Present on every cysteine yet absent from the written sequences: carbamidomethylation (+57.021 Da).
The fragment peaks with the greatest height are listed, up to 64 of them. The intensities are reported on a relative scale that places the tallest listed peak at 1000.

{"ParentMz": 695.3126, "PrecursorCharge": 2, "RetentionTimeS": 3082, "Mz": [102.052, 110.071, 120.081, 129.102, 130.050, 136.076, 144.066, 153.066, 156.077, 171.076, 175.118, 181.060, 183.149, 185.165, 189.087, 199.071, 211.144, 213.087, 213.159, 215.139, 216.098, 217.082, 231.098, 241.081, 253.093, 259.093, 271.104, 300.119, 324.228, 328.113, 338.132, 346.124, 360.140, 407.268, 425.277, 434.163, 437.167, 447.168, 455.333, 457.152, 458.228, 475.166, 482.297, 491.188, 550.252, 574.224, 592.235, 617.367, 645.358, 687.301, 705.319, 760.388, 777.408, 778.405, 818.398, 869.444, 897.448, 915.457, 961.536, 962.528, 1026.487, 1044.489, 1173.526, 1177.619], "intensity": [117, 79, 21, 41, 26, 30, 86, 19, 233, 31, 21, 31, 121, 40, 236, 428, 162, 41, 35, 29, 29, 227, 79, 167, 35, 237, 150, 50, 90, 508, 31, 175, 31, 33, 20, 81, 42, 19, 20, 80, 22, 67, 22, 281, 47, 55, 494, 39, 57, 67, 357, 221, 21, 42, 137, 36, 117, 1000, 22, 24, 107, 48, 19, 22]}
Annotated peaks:
156.077	y1
271.104	y2
434.163	y3
491.188	y4
592.235	y5
705.319	y6
818.398	y7
915.457	y8
458.228	y8 2+
1044.489	y9
1173.526	y10
217.082	b2
346.124	b3
475.166	b4
253.093	y2-H2O
574.224	y5-H2O
687.301	y6-H2O
897.448	y8-H2O
1026.487	y9-H2O
199.071	b2-H2O
328.113	b3-H2O
457.152	b4-H2O
189.087	a2
447.168	a4
183.149	internal PL-CO
211.144	internal PL
213.087	internal TE-H2O
215.139	internal LT
231.098	internal TE
241.081	internal EE-H2O
259.093	internal EE
324.228	internal PLL
360.140	internal TEE
425.277	internal PLLT
437.167	internal TGYD
482.297	internal PLLTG
645.358	internal PLLTGY
110.071	imm. H
136.076	imm. Y
Top hit: DTEEPLLTGYDH
Match confidence: firm
PTMs: none | Molecular formula: C60H88N14O24 | Explained intensity: 85% | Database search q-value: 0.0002 | From protein: CENP-V/GFA domain-containing protein (SMACR_06573, A0A8S8ZSD7) | Position in protein: 18-29 | Organism: Sordaria macrospora | Neutral mass: 1388.611 Da | Peptide ends: one end was not made by the enzyme | Stretches of unproven order: D1-T2

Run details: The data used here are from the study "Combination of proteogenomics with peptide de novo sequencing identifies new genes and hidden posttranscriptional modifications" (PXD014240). The sample comes from Sordaria macrospora. Cleavage enzyme: trypsin.